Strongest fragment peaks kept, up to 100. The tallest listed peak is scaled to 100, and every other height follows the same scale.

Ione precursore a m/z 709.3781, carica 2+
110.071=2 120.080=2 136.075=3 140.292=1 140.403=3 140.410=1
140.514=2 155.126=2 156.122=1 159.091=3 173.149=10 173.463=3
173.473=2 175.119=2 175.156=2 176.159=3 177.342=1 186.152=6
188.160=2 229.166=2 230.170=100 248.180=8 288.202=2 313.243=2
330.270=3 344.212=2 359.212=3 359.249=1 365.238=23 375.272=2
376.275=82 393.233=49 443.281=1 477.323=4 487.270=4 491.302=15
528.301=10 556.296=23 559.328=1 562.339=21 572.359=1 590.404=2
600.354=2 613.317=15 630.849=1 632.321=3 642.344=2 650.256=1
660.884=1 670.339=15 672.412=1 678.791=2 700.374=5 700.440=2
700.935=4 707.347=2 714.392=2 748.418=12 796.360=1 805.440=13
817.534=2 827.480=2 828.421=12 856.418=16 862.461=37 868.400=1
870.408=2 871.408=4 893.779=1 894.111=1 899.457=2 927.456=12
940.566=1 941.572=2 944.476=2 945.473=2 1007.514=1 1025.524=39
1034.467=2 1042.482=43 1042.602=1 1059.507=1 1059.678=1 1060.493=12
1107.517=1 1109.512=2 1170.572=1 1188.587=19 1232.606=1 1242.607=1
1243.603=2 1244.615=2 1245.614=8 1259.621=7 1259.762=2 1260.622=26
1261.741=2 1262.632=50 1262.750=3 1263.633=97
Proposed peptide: (tmt)-YYGGWADK(tmt)
How sure: secure, 99%
Modified residues: a TMT 6/10/11-plex tag on the N-terminus and a TMT 6/10/11-plex tag on K8; Mass error: -1.9 ppm; Bond coverage: 7 of 7; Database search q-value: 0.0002; Precursor neutral mass: 1416.742 Da; Order not shown by the fragments: none
Annotation: 376.275 [y1]; 491.302 [y2]; 562.339 [y3]; 748.418 [y4]; 805.440 [y5]; 862.461 [y6]; 1025.524 [y7]; 393.233 [b1]; 556.296 [b2]; 613.317 [b3]; 670.339 [b4]; 856.418 [b5]; 927.456 [b6]; 1042.482 [b7]; 359.249 [y1-NH3]; 1007.514 [y7-H2O]; 365.238 [a1]; 528.301 [a2]; 642.344 [a4]; 828.421 [a5]; 899.457 [a6]; 700.374 [precursor-H2O++]; 136.075 [Imm-Y]; 159.091 [Imm-W]; 230.170 [tag ion]
Further peaks fit a co-eluting peptide: (tmt)-EQINLITK(tmt)/2 at m/z 708.94, with 477.323 [y2]; 487.270 [b2]; 590.404 [y3]; 600.354 [b3]; 817.534 [y5]; 827.480 [b5]; 940.566 [b6]

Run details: The specimen is from Thermochaetoides thermophila. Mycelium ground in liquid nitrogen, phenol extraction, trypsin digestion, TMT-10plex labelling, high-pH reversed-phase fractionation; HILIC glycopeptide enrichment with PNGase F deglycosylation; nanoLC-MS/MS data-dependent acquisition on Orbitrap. The sample: strain: CGMCC 3.17990; material: mycelium; medium: CCM medium; time: 3 days growth; temperature: 30, 50 and 55 °C mixed in one TMT set; fraction: 9. Digest: trypsin. Tandem mass spectra were obtained on Q Exactive Plus by means of HCD fragmentation.